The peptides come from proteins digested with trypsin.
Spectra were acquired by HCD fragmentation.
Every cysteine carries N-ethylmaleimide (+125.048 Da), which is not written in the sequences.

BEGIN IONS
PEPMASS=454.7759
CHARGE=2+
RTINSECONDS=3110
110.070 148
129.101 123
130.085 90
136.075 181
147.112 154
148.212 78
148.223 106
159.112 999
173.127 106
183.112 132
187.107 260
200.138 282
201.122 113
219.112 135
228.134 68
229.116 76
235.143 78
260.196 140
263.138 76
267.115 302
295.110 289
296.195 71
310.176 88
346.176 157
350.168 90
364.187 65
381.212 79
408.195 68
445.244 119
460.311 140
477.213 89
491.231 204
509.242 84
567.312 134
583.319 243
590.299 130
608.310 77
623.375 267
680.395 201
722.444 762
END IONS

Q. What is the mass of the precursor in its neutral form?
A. Result 907.537 Da; calc: (m/z − 1.00728) × 2.

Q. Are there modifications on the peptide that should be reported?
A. No modification to report.

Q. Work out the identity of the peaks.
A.
m/z 147.112: y1+
m/z 260.196: y2+
m/z 460.311: y4+
m/z 623.375: y5+
m/z 722.444: y6+
m/z 187.107: b2+
m/z 129.101: y1-H2O+
m/z 130.085: y1-NH3+
m/z 159.112: a2+
m/z 173.127: SI-CO internal
m/z 183.112: SI-H2O internal
m/z 201.122: SI internal
m/z 235.143: VY-CO internal
m/z 263.138: VY internal
m/z 346.176: YSI-H2O internal
m/z 350.168: VYS internal
m/z 364.187: YSI internal
m/z 136.075: immonium Y

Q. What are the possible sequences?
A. {"SVVYSIIK": "secure"}

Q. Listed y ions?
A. y1, y2, y4, y5 and y6.

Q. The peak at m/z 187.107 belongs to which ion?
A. The peak at m/z 187.107 belongs to b2+, i.e. the first 2 residues (SV), charge 1+.

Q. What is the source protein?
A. mRNA guanylyltransferase (AAT19DRAFT_9049, A0A2T0AIY6, Rhodotorula toruloides), residues 450 to 457; the same sequence is also encoded elsewhere (other genes: 3).